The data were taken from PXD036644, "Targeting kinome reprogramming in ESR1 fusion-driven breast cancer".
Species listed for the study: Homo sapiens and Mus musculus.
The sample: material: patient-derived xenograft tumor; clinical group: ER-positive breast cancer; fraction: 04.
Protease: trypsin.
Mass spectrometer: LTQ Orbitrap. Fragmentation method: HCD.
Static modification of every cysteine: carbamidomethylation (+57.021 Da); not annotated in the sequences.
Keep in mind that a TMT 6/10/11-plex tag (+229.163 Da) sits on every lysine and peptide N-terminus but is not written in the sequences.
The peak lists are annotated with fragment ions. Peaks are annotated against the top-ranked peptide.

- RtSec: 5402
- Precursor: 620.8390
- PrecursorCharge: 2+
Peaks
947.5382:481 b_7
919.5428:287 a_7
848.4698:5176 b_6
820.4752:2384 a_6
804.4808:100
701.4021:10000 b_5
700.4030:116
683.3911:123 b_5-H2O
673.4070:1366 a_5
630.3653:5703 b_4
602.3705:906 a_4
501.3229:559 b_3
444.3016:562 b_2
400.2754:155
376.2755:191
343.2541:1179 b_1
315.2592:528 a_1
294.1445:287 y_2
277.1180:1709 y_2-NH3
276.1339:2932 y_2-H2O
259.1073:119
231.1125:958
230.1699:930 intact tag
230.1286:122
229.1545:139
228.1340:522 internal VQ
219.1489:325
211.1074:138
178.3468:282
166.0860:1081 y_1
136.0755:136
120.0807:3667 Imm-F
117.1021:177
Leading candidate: ITGEAFVQF
Conf.: 99%
PTMs: only the fixed ones
Molecular formula: C56[13C]4H90N11[15N]O16
Share of listed intensity explained: 93%
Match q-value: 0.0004
Order taken from the database: none